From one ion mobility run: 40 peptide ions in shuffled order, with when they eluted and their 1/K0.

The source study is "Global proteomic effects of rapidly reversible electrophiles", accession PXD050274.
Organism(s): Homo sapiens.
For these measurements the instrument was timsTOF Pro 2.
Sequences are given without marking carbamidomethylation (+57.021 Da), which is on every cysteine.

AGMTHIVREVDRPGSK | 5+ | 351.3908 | 18.7 min | 0.733
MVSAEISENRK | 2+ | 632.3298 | 18.0 min | 0.957
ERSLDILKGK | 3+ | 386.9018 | 22.1 min | 0.720
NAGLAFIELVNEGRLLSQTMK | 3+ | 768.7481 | 49.9 min | 1.010
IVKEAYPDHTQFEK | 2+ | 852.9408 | 20.4 min | 1.077
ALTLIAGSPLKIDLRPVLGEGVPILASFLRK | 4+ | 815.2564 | 53.8 min | 1.116
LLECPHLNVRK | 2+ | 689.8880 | 22.7 min | 0.988
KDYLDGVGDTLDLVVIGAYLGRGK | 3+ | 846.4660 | 48.5 min | 1.090
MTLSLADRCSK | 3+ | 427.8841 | 23.8 min | 0.763
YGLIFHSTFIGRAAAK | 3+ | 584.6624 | 31.8 min | 0.882
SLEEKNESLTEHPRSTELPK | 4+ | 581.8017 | 20.4 min | 0.893
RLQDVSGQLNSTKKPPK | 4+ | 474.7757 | 18.0 min | 0.801
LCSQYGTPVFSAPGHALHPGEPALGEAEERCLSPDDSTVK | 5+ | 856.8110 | 32.5 min | 1.056
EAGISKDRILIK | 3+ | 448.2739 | 22.6 min | 0.729
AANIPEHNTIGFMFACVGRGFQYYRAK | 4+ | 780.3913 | 39.9 min | 1.011
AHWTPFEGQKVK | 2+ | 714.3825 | 22.9 min | 1.016
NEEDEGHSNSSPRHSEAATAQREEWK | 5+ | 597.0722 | 15.0 min | 0.880
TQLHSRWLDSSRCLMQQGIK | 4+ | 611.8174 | 29.5 min | 0.858
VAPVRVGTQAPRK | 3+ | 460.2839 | 15.8 min | 0.774
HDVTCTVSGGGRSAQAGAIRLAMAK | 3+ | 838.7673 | 25.0 min | 1.094
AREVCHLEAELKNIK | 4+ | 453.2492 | 25.7 min | 0.785
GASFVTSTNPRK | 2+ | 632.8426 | 18.3 min | 0.940
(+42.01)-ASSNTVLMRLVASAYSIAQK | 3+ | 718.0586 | 54.3 min | 0.979
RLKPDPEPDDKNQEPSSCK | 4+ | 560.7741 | 14.2 min | 0.842
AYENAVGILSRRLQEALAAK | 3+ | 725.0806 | 42.4 min | 0.986
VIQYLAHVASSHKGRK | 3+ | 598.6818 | 18.9 min | 0.866
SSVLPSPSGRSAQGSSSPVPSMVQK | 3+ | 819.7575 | 27.7 min | 0.958
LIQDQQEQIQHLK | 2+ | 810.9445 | 23.0 min | 1.093
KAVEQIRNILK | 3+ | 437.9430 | 23.6 min | 0.714
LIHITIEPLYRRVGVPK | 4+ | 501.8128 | 32.7 min | 0.836
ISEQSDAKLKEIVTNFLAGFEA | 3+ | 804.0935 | 52.8 min | 0.878
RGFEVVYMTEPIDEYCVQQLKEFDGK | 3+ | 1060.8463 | 40.5 min | 1.031
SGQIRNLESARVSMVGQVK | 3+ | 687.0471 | 25.8 min | 0.978
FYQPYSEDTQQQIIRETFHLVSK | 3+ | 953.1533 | 40.8 min | 1.018
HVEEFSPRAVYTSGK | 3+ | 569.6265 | 23.0 min | 0.887
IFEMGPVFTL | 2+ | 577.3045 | 53.5 min | 0.867
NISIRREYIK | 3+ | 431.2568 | 20.6 min | 0.742
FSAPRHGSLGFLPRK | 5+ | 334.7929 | 24.3 min | 0.712
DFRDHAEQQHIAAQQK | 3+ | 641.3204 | 16.8 min | 0.879
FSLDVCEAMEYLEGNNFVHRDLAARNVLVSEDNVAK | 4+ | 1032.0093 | 46.0 min | 1.028